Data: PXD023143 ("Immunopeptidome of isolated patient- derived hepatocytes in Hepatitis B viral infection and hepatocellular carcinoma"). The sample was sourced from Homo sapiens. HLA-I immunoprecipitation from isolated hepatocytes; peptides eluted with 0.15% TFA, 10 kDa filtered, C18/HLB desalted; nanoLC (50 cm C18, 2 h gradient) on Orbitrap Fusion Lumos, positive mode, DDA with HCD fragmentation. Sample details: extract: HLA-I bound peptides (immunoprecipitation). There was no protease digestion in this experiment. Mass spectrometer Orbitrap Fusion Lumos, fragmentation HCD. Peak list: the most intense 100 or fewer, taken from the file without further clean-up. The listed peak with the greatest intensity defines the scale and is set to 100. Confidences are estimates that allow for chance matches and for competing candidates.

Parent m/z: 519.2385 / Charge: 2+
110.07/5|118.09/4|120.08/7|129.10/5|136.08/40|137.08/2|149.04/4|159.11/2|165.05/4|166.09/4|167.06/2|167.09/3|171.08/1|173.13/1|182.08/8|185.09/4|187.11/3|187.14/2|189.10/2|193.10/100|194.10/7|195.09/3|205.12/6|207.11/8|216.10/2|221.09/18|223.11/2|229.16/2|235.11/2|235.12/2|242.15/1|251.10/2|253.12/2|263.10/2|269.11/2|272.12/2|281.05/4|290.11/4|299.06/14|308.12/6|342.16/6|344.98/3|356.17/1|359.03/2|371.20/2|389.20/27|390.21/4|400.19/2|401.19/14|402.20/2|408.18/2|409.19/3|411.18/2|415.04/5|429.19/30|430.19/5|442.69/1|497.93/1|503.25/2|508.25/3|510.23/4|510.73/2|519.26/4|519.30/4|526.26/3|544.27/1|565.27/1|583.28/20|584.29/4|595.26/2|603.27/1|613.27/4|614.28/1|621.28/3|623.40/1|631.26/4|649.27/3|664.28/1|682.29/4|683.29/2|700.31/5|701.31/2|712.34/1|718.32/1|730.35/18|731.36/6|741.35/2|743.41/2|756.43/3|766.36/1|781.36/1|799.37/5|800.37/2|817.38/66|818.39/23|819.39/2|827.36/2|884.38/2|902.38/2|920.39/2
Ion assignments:
- y(1), 118.09
- y(2), 205.12
- y(4), 389.20
- y(5), 526.26
- y(6), 583.28
- y(7), 730.35
- y(8), 817.38
- y(8)^2, 409.19
- b(2), 221.09
- b(3), 308.12
- b(6), 649.27
- b(9), 920.39
- y(2)-H2O, 187.11
- y(4)-H2O, 371.20
- y(5)-H2O, 508.25
- y(6)-H2O, 565.27
- y(7)-H2O, 712.34
- y(8)-H2O, 799.37
- y(8)-H2O^2, 400.19
- b(3)-H2O, 290.11
- b(6)-H2O, 631.26
- b(8)-H2O^2, 408.18
- b(9)-H2O, 902.38
- a(2), 193.10
- a(6), 621.28
- precursor-H2O^2, 510.23
- internal GH-CO, 167.09
- internal PS, 185.09
- internal GH, 195.09
- internal SF-CO, 207.11
- internal YS-CO, 223.11
- internal SF, 235.11
- internal HP, 235.12
- internal YS, 251.10
- internal PSS, 272.12
- internal FGH, 342.16
- internal SFGH, 429.19
- imm. H, 110.07
- imm. F, 120.08
- imm. Y, 136.08
- imm. Y+i, 137.08
- a(2)+i, 194.10
- y(4)+i, 390.21
- internal SFGH+i, 430.19
- precursor-H2O^2+i, 510.73
- y(6)+i, 584.29
- y(7)+i, 731.36
- y(8)-H2O+i, 800.37
- y(8)+i, 818.39
- y(8)+2i, 819.39
Top hit: GYSFGHPSSV [confident]
Calculated mass: 1036.4614 Da | Mass error: +1.0 ppm | Matched intensity: 77% | Protein match: Carbamoyl-phosphate synthase [ammonia], mitochondrial (CPS1, P31327) | Organism: Homo sapiens | Order not fixed by the main ion series: G1-Y2, P7-S8